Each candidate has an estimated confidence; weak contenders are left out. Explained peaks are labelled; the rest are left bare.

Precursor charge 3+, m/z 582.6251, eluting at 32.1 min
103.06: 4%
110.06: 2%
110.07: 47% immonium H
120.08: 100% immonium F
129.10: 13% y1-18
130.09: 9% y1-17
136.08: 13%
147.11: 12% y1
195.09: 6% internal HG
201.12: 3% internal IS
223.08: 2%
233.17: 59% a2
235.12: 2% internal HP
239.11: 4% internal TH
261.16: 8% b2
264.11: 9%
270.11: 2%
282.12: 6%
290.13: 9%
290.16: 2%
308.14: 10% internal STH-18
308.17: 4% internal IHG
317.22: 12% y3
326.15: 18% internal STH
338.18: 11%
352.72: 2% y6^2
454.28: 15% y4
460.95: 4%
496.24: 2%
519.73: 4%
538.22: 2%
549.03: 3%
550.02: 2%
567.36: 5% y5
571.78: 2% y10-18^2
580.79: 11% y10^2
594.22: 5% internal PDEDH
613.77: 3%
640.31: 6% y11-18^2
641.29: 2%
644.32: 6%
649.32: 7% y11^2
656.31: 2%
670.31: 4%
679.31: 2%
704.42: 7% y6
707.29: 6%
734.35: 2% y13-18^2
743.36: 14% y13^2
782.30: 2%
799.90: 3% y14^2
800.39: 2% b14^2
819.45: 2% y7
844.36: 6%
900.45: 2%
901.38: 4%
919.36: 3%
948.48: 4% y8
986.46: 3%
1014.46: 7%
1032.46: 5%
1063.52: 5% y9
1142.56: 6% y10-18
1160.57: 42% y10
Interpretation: FISTHPDEDHIHGLK
Probability: 99%
PTMs: none
Monoisotopic mass: 1744.8533 Da
Error: +0.1 ppm
Explained intensity: 77%
Bonds covered: 12 of 14
Protein: MBL fold metallo-hydrolase (CD630_33480, Q180J3)
Position in protein: 55-69
Species: Clostridioides difficile
Measured neutral mass: 1744.853 Da
Stretches of unproven order: S3-T4, G13-L14

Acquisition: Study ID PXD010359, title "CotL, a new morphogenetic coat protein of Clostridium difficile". The sample material stems from Clostridioides difficile 630. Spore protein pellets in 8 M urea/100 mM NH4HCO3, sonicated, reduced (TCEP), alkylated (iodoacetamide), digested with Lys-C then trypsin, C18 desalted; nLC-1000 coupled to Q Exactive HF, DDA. Sample conditions: strain: 630; material: spores; extract: total spore proteins, urea 8 M. The digest was prepared with trypsin. Mass spectrometer Q Exactive HF, fragmentation HCD.